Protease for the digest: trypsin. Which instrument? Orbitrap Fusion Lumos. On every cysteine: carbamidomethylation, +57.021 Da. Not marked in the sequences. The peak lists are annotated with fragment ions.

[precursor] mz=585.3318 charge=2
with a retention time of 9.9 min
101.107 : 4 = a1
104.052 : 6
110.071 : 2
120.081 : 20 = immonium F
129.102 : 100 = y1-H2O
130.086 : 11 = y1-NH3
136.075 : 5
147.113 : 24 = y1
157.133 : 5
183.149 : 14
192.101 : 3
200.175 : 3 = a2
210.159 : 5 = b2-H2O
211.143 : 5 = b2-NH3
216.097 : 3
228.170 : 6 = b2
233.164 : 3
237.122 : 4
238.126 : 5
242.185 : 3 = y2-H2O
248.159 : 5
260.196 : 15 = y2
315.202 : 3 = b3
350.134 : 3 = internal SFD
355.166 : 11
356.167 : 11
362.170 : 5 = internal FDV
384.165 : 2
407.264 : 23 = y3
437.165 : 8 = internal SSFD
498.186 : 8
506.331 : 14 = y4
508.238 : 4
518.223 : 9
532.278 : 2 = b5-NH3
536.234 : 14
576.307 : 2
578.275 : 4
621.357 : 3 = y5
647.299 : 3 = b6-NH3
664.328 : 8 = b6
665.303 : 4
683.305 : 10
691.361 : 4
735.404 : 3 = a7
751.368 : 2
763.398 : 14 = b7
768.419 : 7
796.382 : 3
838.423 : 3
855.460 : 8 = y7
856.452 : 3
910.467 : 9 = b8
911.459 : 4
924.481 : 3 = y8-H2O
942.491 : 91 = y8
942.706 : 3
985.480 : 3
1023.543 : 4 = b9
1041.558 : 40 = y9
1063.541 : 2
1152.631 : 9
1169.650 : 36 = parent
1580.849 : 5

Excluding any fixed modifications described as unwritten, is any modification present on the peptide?
No modification to report.

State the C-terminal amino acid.
The residue is lysine (K).

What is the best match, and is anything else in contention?
KVSSFDVFLK
How sure: 99%

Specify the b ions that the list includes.
b2, b3, b6, b7, b8 and b9.

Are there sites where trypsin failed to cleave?
Yes; the enzyme missed 1, after K1.

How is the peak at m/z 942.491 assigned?
The ion observed at m/z 942.491 is y8. It represents the last 8 residues (SSFDVFLK), charge 1+.